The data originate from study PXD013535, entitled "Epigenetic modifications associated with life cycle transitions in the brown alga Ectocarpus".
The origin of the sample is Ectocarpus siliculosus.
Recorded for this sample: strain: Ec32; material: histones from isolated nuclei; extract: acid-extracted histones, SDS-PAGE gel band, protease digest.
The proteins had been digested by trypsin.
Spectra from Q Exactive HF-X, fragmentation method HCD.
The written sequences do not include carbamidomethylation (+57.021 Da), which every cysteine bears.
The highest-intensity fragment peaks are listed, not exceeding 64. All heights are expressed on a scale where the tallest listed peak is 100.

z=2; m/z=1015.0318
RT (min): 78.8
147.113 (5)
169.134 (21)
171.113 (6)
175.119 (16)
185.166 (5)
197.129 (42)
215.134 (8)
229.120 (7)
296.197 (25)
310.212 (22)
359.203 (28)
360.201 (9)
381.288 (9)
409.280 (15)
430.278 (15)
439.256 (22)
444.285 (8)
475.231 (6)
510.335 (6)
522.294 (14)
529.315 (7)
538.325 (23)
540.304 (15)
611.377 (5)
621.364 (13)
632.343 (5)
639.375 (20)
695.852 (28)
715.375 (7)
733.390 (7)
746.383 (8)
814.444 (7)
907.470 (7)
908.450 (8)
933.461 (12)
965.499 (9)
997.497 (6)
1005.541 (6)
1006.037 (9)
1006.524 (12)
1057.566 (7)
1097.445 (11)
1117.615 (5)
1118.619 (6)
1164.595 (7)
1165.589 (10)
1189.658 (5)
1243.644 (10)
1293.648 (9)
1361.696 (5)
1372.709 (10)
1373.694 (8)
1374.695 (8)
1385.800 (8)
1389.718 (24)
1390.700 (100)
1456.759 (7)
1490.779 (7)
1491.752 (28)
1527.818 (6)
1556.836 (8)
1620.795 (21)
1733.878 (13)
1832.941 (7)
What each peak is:
b2 171.113
y1 175.119
y3 359.203
y5 529.315
p-H2O++ 1006.037
p-NH3++ 1006.524
y11 1243.644
y13 1456.759
y14 1527.818
Best candidate: AVLM[+15.9949]AANVEEETILGLPSR - leaning
Measured neutral mass: 2028.049 Da